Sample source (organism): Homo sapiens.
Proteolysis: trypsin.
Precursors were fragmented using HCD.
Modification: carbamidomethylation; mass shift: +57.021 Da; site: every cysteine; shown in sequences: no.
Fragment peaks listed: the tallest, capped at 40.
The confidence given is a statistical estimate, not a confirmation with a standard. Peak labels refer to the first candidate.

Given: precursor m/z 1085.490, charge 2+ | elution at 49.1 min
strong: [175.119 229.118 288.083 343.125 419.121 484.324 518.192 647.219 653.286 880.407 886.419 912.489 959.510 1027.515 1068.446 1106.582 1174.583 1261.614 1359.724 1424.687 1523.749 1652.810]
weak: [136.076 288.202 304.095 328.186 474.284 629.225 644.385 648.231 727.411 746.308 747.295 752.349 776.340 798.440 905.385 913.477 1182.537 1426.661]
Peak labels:
175.119  y1
288.202  y2
484.324  y4
727.411  y6
798.440  y7
912.489  y8
1027.515  y9
1174.583  y10
1261.614  y11
1424.687  y12
1523.749  y13
288.083  b3
419.121  b4
518.192  b5
746.308  b7
629.225  b6-H2O
229.118  VE internal
304.095  DGM internal
328.186  VEV internal
136.076  immonium Y
Rank 1: DDGMVEVYSFDNANEPVLR, confident
Modifications: none
Share of listed intensity explained: 61%
Bond coverage: 14 of 18
Source protein: BBSome complex member BBS7 (BBS7, Q8IWZ6)
Position in protein: 262-280
Taxon: Homo sapiens
Stretches of unproven order: D1-G3, N14-E15, P16-V17